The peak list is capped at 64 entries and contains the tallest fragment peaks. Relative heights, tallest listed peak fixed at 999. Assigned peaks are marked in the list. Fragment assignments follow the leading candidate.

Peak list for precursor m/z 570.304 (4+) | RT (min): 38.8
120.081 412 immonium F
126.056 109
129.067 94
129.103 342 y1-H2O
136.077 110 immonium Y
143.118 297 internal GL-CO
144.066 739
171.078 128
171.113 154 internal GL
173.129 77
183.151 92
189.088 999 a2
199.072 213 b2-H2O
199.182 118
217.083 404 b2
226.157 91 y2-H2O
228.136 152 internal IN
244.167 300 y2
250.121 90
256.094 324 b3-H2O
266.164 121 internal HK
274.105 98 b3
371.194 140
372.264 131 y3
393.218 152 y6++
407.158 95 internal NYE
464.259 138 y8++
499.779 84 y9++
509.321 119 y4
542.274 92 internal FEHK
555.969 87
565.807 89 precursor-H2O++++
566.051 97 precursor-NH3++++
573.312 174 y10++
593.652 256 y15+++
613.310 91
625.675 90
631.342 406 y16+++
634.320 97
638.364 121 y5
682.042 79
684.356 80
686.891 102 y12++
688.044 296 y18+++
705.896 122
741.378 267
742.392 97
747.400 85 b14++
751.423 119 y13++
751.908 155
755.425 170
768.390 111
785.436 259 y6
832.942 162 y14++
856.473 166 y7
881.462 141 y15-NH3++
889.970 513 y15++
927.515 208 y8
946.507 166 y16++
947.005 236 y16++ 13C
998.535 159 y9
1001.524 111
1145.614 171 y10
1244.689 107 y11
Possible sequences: {"DTGLINYEKVFAAAFEHKPK": "99%"}
Formula: C106H160N26O30
Matched intensity: 74%
Protein match: Serine hydroxymethyltransferase (glyA, A0A1M6HMU9)
Measured neutral mass: 2277.187 Da

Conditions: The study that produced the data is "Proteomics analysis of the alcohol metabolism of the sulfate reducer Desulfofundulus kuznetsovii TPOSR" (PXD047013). The sample analysed here came from Desulfofundulus sp. TPOSR. The study asks which enzymes a newly isolated thermophilic sulfate reducer uses to oxidise methanol, since its methyl transferase operon is incomplete. Cells were grown with sulfate and methanol, ethanol or lactate as electron donor, in medium with or without cobalt and vitamin B12, and whole-cell proteomes were compared by label-free quantification. Conditions of this sample: strain: TPOSR (DSM 110707); genome: GCF_011393055.1; material: cells; treatment: lactate (20 mM) as electron donor; time: mid-exponential phase. Digest: trypsin. The instrument in this experiment was Orbitrap Exploris 480; ions were fragmented by HCD.